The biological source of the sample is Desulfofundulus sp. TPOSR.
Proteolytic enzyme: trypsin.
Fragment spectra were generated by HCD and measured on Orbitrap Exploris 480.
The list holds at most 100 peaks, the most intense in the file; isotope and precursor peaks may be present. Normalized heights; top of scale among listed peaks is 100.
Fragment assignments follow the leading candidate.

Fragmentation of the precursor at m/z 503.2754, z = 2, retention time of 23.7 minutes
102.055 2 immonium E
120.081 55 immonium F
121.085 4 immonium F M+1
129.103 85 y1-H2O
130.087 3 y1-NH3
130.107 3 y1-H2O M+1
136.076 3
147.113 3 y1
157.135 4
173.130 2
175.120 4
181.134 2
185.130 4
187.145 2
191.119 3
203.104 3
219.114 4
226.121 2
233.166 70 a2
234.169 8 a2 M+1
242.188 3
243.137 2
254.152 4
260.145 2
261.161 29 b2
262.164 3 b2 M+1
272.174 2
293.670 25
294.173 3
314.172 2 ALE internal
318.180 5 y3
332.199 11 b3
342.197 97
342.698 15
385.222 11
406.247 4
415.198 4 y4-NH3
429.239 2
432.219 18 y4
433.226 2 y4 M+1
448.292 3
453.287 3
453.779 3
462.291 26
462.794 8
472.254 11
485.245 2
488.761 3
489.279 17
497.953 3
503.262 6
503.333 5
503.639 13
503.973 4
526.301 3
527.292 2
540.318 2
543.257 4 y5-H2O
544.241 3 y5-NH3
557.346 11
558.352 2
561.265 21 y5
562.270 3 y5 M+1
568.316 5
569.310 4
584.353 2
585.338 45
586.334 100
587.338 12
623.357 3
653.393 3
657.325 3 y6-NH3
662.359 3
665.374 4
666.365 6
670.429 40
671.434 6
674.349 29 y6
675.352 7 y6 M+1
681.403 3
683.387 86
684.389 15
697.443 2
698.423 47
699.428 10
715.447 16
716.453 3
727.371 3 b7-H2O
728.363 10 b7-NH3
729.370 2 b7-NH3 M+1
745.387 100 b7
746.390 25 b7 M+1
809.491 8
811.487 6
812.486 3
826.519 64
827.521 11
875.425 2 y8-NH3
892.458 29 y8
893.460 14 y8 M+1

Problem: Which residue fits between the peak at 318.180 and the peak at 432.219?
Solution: Measured gap 114.039 versus residue mass 114.043: a match to asparagine (N).

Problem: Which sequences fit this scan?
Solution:
1. LFALENGNK: very strong, 99%
Apparently also in the isolation window: RLDSLIKPPGSLGR, 3+, precursor 503.64. Ions: y1 175.12, b3 385.22, b4 472.25, y5 489.28, b5 585.34, y6 586.33, y7 683.39, b6 698.42, y8 811.49, b7 826.52